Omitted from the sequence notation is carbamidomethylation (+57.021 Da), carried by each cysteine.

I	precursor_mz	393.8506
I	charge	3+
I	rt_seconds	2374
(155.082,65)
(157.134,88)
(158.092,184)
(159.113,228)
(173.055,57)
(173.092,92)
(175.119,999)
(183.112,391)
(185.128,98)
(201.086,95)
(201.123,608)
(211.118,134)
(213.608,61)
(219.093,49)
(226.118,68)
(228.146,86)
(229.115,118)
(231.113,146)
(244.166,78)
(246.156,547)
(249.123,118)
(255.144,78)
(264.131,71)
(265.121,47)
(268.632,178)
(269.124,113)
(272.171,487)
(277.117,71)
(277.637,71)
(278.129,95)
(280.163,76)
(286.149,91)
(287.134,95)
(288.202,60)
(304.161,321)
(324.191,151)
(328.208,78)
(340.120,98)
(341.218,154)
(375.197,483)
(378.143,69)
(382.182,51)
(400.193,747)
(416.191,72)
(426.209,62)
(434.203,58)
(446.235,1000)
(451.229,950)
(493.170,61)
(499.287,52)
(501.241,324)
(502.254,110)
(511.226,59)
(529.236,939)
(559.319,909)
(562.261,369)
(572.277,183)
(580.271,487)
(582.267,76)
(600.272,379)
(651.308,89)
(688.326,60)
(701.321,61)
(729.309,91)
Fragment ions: 158.092 = y1-NH3+ | 173.055 = int(GD) | 173.092 = int(EA-CO) | 175.119 = y1+ | 201.086 = int(EA) | 211.118 = b2-NH3+ | 226.118 = y3++ | 228.146 = b2+ | 249.123 = int(EF-CO) | 265.121 = b5++ | 277.117 = int(EF) | 286.149 = y2-H2O+ | 287.134 = y2-NH3+ | 304.161 = y2+ | 382.182 = b4-H2O+ | 400.193 = b4+ | 434.203 = y3-NH3+ | 451.229 = y3+ | 501.241 = a5+ | 511.226 = b5-H2O+ | 529.236 = b5+ | 562.261 = y4-H2O+ | 572.277 = a6+ | 580.271 = y4+ | 582.267 = b6-H2O+ | 600.272 = b6+ | 651.308 = y5+ | 701.321 = a7+ | 729.309 = b7+
Proposed peptide: ARGDEAEFER (confidence 99%)
Elemental formula: C48H74N16O19; Monoisotopic mass: 1178.5316 Da; Cleavages seen: 7 of 9; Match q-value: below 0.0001; From protein: Serine--tRNA ligase (serS, Q5LR07); Location: 63-72; Organism: Ruegeria pomeroyi; Order not fixed by the main ion series: A1-R2, G3-D4

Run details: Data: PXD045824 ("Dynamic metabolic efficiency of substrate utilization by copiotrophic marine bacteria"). The study's record names Alteromonas macleodii and Ruegeria pomeroyi DSS-3. Recorded for this sample: strain: DSS-3; material: cells; medium: acetate. The enzyme used for digestion was trypsin. Mass spectrometer: Orbitrap Fusion.